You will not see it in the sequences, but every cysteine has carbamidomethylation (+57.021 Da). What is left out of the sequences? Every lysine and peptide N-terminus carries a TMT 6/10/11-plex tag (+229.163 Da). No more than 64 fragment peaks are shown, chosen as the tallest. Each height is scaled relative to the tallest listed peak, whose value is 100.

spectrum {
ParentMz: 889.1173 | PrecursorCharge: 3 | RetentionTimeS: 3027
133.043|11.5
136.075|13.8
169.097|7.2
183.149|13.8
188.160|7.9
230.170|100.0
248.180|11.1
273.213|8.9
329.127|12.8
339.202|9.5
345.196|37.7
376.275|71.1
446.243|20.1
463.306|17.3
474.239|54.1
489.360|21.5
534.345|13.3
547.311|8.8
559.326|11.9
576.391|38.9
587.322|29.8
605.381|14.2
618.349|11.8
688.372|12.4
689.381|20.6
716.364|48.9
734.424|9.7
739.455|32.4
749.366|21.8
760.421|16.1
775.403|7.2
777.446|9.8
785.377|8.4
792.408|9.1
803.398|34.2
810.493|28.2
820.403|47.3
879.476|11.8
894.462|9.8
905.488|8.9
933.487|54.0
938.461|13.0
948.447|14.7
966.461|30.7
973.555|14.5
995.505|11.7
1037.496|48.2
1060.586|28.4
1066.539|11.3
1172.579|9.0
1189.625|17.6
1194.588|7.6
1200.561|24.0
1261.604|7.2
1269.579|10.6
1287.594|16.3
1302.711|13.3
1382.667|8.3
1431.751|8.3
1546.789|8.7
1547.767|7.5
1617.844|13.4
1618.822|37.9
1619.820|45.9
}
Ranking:
#1 EEFNALPACPIQATCEAASK | firm, 99%
Modified residues: only the fixed ones | Monoisotopic mass: 2664.3293 Da | Precursor mass error: +0.3 ppm | Bond coverage: 13 of 19 | Protein match: Receptor-type tyrosine-protein phosphatase alpha (PTPRA, P18433) | Protein positions: 243-262 | Taxon: Homo sapiens | Observed mass: 2664.330 Da
Fragment matches:
- cleaved tag, 230.170
- y1, 376.275
- b6, 933.487
- b5, 820.403
- b4, 749.366
- int(FNAL), 446.243
- y2, 463.306
- y4, 605.381
- y3, 534.345
- int(PAC), 329.127
- y7, 995.505
- imm. C(cam), 133.043
- y8, 1066.539
- y6, 894.462
- y5, 734.424
- int(PIQ), 339.202
- a5, 792.408
- a6, 905.488
- y9, 1194.588
- b9, 1261.604

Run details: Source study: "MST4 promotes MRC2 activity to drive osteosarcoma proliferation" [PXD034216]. Material from Homo sapiens was analysed. Proteins were proteolysed with trypsin. The fragmentation method was HCD, and the measurements were made on Orbitrap Fusion.